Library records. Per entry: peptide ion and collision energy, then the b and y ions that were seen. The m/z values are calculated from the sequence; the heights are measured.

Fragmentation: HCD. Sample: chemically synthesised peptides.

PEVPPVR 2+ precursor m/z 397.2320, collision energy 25
175.119|6.0 = y1
227.103|74.0 = b2
234.650|5.0 = y4++
326.171|27.0 = b3
371.240|3.0 = y3
468.293|100.0 = y4
567.361|51.0 = y5
696.404|27.0 = y6

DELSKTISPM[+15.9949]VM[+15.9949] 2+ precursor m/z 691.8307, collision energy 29
166.053|81.0 = y1
245.077|48.0 = b2
265.122|69.0 = y2
358.161|16.0 = b3
412.157|8.0 = y3
437.729|3.0 = b8++
486.256|9.0 = b9++
509.210|100.0 = y4
513.254|2.0 = y9++
559.774|12.0 = b10++
569.796|6.0 = y10++
573.288|7.0 = b5
596.242|48.0 = y5
609.308|5.0 = b11++
634.317|16.0 = y11++
674.336|21.0 = b6
787.420|23.0 = b7
810.374|5.0 = y7
874.452|43.0 = b8
938.469|7.0 = y8
1025.501|18.0 = y9
1118.540|21.0 = b10
1138.585|7.0 = y10
1217.608|9.0 = b11

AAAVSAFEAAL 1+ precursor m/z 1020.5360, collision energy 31
143.081|22.0 = b2
203.139|11.0 = y2
214.119|100.0 = b3
313.187|52.0 = b4
400.219|44.0 = b5
471.256|71.0 = b6
618.325|33.0 = b7
747.367|61.0 = b8
818.404|31.0 = b9

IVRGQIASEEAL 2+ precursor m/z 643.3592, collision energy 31
132.102|44.0 = y1
203.139|66.0 = y2
213.160|6.0 = b2
332.182|9.0 = y3
334.216|3.0 = b6++
369.261|10.0 = b3
369.735|10.0 = b7++
413.251|20.0 = b8++
426.282|2.0 = b4
477.772|35.0 = b9++
542.293|47.0 = b10++
548.256|3.0 = y5
554.341|23.0 = b5
577.812|6.0 = b11++
619.293|2.0 = y6
667.425|53.0 = b6
738.462|100.0 = b7
825.494|47.0 = b8
954.537|78.0 = b9
1073.559|4.0 = y10
1083.579|82.0 = b10
1154.616|28.0 = b11
1172.627|3.0 = y11

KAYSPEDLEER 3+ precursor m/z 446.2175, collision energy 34
175.119|56.0 = y1
200.139|4.0 = b2
273.648|5.0 = y4++
274.147|2.0 = b5++
304.162|67.0 = y2
338.669|2.0 = b6++
363.203|15.0 = b3
433.204|100.0 = y3
444.209|5.0 = y7++
450.235|92.0 = b4
546.288|49.0 = y4
547.287|24.0 = b5
661.315|76.0 = y5
676.330|11.0 = b6
790.358|11.0 = y6
791.357|29.0 = b7
904.441|1.0 = b8

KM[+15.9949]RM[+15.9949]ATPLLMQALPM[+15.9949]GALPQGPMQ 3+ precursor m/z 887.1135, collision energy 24
147.076|27.9 = y1
278.117|2.9 = y2
375.170|23.5 = y3
432.191|29.4 = y4
481.252|4.4 = b8++
537.794|10.3 = b9++
560.250|1.5 = y5
603.314|7.4 = b10++
657.302|73.5 = y6
667.343|7.4 = b11++
702.862|22.1 = b12++
759.404|50.0 = b13++
770.387|7.4 = y7
841.424|2.9 = y8
881.448|19.1 = b15++
945.477|16.2 = b17++
1002.019|100.0 = b18++
1050.545|2.9 = b19++
1074.580|2.9 = b9
1114.575|41.2 = b20++
1142.533|22.1 = y11
1143.085|39.7 = b21++
1205.620|1.5 = b10
1255.617|2.9 = y12
1257.132|20.6 = b23++
1454.713|1.5 = y14
1517.800|4.4 = b13

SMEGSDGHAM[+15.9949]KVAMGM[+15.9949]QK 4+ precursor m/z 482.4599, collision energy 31
147.113|18.2 = y1
219.080|36.4 = b2
275.171|6.8 = y2
348.122|2.3 = b3
422.207|9.1 = y3
440.879|6.8 = y12+++
454.738|6.8 = y8++
479.228|38.6 = y4
508.232|6.8 = y14+++
527.239|25.0 = y15+++
528.256|9.1 = y9++
563.774|11.4 = y10++
570.253|6.8 = y16+++
610.269|40.9 = y5
632.304|9.1 = y11++
660.815|11.4 = y12++
681.306|100.0 = y6
718.328|11.4 = y13++
761.844|6.8 = y14++
780.374|22.7 = y7
790.355|15.9 = y15++
854.876|2.3 = y16++
1126.542|2.3 = y10

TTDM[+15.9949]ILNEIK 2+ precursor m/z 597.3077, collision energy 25
147.113|34.0 = y1
203.103|65.0 = b2
260.197|28.0 = y2
318.130|15.0 = b3
389.239|12.0 = y3
438.747|7.0 = y7++
465.165|23.0 = b4
496.260|37.0 = y8++
503.282|49.0 = y4
546.784|28.0 = y9++
578.249|20.0 = b5
616.366|73.0 = y5
691.333|9.0 = b6
729.451|39.0 = y6
805.376|3.0 = b7
876.486|26.0 = y7
934.419|9.0 = b8
991.513|100.0 = y8
1047.503|6.0 = b9
1092.561|5.0 = y9

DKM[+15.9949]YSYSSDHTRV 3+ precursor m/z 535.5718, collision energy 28
118.086|1.2 = y1
244.129|53.5 = b2
256.651|34.9 = y4++
274.187|5.8 = y2
314.164|11.6 = y5++
321.134|3.5 = b5++
357.680|15.1 = y6++
375.235|23.3 = y3
391.165|9.3 = b3
401.196|25.6 = y7++
402.665|1.2 = b6++
446.181|4.7 = b7++
482.728|19.8 = y8++
512.294|30.2 = y4
526.244|46.5 = y9++
554.228|9.3 = b4
607.775|69.8 = y10++
615.740|5.8 = b10++
627.321|16.3 = y5
641.260|11.6 = b5
666.264|2.3 = b11++
681.293|100.0 = y11++
714.353|24.4 = y6
801.385|25.6 = y7
804.323|8.1 = b6
891.355|1.2 = b7
964.448|9.3 = y8
1051.480|10.5 = y9
1093.414|4.7 = b9

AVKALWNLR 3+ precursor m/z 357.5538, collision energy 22
171.113|14.0 = b2
175.119|10.0 = y1
201.627|2.0 = y3++
288.203|28.0 = y2
294.666|6.0 = y4++
299.208|7.0 = b3
335.208|6.0 = b6++
370.245|12.0 = b4
392.229|1.0 = b7++
402.246|92.0 = y3
450.774|100.0 = y7++
483.329|30.0 = b5
500.309|37.0 = y8++
588.325|28.0 = y4
669.408|4.0 = b6
701.409|10.0 = y5
772.446|24.0 = y6

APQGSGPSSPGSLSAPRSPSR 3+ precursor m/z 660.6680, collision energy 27
169.097|8.1 = b2
175.119|2.3 = y1
297.156|4.7 = b3
354.177|8.1 = b4
441.209|8.1 = b5
498.231|7.0 = b6
606.328|33.7 = y12++
649.844|16.3 = y13++
693.360|5.8 = y14++
741.887|57.0 = y15++
769.348|2.3 = b9
770.397|63.9 = y16++
813.913|36.1 = y17++
842.424|100.0 = y18++
906.453|41.9 = y19++